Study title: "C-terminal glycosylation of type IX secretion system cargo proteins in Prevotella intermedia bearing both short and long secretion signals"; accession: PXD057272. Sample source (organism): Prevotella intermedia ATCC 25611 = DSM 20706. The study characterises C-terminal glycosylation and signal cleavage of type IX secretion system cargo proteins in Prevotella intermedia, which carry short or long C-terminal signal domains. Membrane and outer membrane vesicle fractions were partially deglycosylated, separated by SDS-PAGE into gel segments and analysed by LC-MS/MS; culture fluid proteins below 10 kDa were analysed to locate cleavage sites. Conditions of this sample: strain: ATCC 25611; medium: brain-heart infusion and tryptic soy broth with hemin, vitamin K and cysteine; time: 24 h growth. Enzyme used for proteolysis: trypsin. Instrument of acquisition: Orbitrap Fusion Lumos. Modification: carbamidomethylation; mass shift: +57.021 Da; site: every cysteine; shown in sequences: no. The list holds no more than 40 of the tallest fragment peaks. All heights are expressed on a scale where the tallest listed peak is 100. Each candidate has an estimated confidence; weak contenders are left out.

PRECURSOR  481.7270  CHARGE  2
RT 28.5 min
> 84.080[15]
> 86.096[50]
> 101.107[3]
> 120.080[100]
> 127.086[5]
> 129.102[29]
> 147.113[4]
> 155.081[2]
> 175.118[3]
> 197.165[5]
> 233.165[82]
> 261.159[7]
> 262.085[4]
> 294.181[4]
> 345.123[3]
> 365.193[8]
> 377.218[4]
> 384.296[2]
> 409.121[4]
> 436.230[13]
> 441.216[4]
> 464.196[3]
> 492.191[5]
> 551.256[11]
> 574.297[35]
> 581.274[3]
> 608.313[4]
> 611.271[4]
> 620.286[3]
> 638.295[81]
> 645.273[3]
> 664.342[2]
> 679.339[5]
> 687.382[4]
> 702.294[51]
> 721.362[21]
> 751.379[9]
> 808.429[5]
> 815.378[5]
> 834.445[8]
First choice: FIGGM[Oxidation]M[Oxidation]FK [99%]
Chemical formula: C44H67N9O11S2 | Precursor mass error: -0.7 ppm | Observed mass: 961.439 Da | Order taken from the database: G4-M5
What each peak is: 84.080 = imm. K-NH3, 86.096 = imm. L/I, 101.107 = imm. K, 120.080 = imm. F, 129.102 = y1-H2O, 147.113 = y1, 233.165 = a2, 261.159 = b2, 262.085 = int. GGM[Oxidation], 294.181 = y2, 377.218 = y3-CH4SO, 409.121 = int. GGM[Oxidation]M[Oxidation], 441.216 = y3, 581.274 = y5-CH4SO, 638.295 = y6-CH4SO, 645.273 = y5, 702.294 = y6, 751.379 = y7-CH4SO, 815.378 = y7